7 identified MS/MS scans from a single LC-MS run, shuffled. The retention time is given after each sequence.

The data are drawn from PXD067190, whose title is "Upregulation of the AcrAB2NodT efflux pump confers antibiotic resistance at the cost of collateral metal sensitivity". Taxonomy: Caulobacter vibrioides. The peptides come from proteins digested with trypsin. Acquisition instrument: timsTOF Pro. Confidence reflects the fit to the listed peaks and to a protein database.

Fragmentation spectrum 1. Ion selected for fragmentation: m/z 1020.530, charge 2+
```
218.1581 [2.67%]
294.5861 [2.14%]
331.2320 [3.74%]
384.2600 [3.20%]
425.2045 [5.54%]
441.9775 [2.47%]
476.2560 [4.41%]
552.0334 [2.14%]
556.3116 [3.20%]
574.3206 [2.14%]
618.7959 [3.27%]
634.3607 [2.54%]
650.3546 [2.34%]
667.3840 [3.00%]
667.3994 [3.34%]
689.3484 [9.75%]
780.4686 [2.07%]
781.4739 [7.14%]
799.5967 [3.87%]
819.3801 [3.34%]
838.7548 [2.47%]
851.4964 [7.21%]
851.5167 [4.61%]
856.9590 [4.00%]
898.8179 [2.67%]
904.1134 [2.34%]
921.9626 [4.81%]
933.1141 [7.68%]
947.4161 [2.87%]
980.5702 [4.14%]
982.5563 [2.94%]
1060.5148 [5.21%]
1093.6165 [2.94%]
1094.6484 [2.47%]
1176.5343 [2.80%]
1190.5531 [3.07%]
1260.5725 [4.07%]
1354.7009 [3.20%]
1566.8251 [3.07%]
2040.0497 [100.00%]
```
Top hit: VVEFVDEEIEALQHAIAK, probability 99%
Identified fragments: 331.2320 is y_3, 384.2600 is y_4-H2O, 556.3116 is b_5-H2O, 574.3206 is b_5, 650.3546 is y_6-NH3, 667.3840 is y_6, 689.3484 is b_6, 780.4686 is y_7, 851.5167 is y_8, 1060.5148 is b_9, 2040.0497 is prec
tR = 31.2 min

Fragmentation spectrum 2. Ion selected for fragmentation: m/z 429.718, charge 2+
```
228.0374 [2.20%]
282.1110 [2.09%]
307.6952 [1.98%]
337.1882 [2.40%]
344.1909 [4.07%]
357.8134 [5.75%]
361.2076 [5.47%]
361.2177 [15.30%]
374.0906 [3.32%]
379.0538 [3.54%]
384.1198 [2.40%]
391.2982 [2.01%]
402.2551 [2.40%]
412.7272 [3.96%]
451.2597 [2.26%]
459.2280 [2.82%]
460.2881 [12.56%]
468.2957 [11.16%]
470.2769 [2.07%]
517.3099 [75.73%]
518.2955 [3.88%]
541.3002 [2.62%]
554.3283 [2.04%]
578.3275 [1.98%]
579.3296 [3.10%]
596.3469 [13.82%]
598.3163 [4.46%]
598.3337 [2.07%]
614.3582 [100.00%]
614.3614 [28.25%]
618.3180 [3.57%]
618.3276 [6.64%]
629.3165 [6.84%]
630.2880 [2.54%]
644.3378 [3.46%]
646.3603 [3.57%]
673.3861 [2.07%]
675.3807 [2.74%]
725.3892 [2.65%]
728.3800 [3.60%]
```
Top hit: DEPGVSVR, probability 99%
Identified fragments: 344.1909 is y_3-NH3, 361.2177 is y_3, 460.2881 is y_4, 517.3099 is y_5, 596.3469 is y_6-H2O, 614.3614 is y_6, 725.3892 is y_7-H2O
tR = 9.0 min

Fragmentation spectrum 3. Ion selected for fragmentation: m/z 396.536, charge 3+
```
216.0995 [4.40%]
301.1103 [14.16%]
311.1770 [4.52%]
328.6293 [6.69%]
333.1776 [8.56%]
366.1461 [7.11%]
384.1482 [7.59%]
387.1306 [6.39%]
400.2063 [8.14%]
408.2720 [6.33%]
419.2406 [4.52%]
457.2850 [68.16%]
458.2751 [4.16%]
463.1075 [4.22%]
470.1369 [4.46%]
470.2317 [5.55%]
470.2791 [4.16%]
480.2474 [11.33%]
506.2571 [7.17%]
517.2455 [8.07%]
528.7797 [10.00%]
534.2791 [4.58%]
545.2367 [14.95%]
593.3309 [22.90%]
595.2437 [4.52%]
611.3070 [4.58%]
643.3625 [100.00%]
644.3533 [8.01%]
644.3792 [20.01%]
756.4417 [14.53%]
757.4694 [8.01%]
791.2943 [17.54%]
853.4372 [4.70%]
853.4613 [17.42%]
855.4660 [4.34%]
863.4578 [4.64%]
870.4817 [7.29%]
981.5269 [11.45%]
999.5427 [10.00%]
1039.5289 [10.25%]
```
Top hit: MGENLWGRPK, probability 99%
Identified fragments: 301.1103 is int GEN, 400.2063 is int WGR, 457.2850 is y_4, 528.7797 is y_9^2, 545.2367 is b_5, 643.3625 is y_5, 756.4417 is y_6, 853.4613 is y_7-NH3, 870.4817 is y_7, 981.5269 is y_8-H2O, 999.5427 is y_8, 1039.5289 is y_9-NH3
tR = 13.3 min

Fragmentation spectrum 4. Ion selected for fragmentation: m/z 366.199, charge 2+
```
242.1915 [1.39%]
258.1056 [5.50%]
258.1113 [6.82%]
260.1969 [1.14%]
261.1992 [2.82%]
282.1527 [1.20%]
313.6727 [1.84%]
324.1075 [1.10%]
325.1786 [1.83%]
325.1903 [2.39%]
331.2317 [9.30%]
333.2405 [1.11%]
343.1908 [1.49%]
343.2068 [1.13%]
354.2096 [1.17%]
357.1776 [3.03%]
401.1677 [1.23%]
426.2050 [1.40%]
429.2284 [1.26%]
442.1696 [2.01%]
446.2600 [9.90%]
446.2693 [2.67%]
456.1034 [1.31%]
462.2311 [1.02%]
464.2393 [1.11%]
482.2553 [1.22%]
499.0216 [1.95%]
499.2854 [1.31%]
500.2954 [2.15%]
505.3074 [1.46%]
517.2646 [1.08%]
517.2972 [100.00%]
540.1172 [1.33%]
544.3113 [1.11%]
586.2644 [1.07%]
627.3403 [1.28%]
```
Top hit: DVADAIK, probability 99%
Identified fragments: 258.1056 is int ADA, 260.1969 is y_2, 331.2317 is y_3, 357.1776 is int VADA, 401.1677 is b_4, 429.2284 is y_4-NH3, 446.2600 is y_4, 499.2854 is y_5-H2O, 517.2972 is y_5
tR = 10.6 min

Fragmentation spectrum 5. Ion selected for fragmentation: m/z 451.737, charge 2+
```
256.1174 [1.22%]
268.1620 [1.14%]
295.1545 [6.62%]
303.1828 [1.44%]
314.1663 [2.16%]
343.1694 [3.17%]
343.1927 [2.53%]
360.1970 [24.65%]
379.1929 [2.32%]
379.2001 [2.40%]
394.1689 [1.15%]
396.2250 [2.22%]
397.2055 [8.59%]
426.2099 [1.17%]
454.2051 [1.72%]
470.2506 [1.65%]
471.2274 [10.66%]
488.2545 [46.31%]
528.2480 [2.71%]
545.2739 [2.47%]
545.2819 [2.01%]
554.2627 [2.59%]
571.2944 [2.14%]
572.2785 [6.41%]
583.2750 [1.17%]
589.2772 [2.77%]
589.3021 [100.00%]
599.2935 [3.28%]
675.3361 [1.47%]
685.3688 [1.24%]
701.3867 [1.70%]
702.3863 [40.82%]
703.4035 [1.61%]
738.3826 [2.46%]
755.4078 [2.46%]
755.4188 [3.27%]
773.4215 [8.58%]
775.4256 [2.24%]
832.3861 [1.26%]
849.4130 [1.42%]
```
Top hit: EALTQGQR, probability 99%
Identified fragments: 295.1545 is y_5^2, 314.1663 is b_3, 343.1694 is y_3-NH3, 343.1927 is int LTQ, 360.1970 is y_3, 397.2055 is b_4-H2O, 471.2274 is y_4-NH3, 488.2545 is y_4, 571.2944 is y_5-H2O, 572.2785 is y_5-NH3, 583.2750 is b_6-NH3, 589.3021 is y_5, 702.3863 is y_6, 755.4188 is y_7-H2O, 773.4215 is y_7
tR = 5.7 min

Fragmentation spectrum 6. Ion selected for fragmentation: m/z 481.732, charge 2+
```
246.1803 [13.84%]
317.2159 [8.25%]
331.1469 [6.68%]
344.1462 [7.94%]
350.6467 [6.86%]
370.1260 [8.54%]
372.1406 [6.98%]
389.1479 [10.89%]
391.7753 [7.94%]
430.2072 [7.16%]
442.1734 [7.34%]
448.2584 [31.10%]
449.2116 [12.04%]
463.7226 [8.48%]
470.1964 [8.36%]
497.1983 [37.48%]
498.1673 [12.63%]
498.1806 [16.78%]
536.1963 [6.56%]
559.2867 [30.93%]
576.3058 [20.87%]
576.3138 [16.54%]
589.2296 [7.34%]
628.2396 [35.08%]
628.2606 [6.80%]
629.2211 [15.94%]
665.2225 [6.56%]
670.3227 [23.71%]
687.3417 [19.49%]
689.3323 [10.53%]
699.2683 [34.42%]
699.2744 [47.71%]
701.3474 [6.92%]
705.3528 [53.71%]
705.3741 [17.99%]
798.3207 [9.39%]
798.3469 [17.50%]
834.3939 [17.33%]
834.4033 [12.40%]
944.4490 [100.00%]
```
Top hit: QEEQMAVK, probability 99%
Identified fragments: 246.1803 is y_2, 317.2159 is y_3, 370.1260 is b_3-NH3, 389.1479 is int EQM, 430.2072 is int QMAV, 448.2584 is y_4, 497.1983 is b_4-H2O, 498.1806 is b_4-NH3, 559.2867 is y_5-NH3, 576.3138 is y_5, 628.2396 is b_5-H2O, 629.2211 is b_5-NH3, 687.3417 is y_6-H2O, 699.2744 is b_6-H2O, 705.3528 is y_6, 798.3469 is b_7-H2O, 834.4033 is y_7
tR = 6.9 min

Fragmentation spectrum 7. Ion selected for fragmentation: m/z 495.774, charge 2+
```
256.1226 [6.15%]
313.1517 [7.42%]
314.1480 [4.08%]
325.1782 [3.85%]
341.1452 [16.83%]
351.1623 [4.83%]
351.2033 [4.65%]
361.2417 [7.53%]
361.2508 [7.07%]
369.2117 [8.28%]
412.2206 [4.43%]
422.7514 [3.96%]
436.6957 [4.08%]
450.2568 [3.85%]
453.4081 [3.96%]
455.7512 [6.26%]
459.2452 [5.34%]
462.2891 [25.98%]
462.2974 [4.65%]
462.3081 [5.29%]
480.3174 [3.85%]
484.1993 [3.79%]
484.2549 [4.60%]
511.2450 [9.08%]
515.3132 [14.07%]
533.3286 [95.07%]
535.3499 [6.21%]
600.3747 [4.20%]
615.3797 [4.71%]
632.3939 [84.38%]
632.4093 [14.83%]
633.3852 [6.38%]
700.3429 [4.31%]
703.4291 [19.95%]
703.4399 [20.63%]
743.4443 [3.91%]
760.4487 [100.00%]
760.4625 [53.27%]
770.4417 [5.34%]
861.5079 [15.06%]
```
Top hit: ETGAVATTLK, probability 99%
Identified fragments: 341.1452 is b_4-H2O, 361.2417 is y_3, 462.2891 is y_4, 511.2450 is b_6-H2O, 515.3132 is y_5-H2O, 533.3286 is y_5, 615.3797 is y_6-NH3, 632.3939 is y_6, 703.4399 is y_7, 743.4443 is y_8-NH3, 760.4625 is y_8, 861.5079 is y_9
tR = 9.9 min